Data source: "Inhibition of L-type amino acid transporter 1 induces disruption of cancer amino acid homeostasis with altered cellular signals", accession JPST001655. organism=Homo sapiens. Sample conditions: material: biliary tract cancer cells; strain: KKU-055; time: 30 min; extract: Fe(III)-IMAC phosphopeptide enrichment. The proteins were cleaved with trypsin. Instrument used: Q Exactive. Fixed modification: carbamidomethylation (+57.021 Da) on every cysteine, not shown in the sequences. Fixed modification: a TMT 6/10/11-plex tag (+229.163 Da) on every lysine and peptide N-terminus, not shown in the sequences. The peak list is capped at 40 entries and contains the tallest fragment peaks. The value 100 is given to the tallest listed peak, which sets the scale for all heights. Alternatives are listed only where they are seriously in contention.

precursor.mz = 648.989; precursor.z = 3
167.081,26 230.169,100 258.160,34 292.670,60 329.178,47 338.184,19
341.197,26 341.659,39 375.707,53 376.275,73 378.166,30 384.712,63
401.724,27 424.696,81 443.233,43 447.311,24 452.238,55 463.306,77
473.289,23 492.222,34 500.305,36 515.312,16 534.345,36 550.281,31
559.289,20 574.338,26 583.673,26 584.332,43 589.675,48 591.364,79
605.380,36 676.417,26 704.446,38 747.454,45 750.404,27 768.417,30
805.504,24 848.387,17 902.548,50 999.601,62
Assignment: ERS(+79.97)PS(+79.97)PPTIQSK
Assignment confidence: 99%
Lower-ranked matches: -
Mods: phosphorylation on S3 and phosphorylation on S5 | Explained intensity: 55% | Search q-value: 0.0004 | Source protein: Genetic suppressor element 1 (GSE1, Q14687) | Residues: 824-835 | Organism: Homo sapiens | Observed mass: 1943.945 Da | Residues the ladder does not order: E1-R2, P4-S5, P7-T8
Explained peaks: 230.169 -> tag ion; 258.160 -> b2(2+); 292.670 -> b3-98(2+); 329.178 -> int(IQS); 341.197 -> b4-98(2+); 341.659 -> b3(2+); 376.275 -> y1; 424.696 -> b5-98(2+); 463.306 -> y2; 500.305 -> y7(2+); 515.312 -> b2; 574.338 -> y3-17; 584.332 -> b3-98; 591.364 -> y3; 704.446 -> y4; 848.387 -> b5-98; 902.548 -> y6; 999.601 -> y7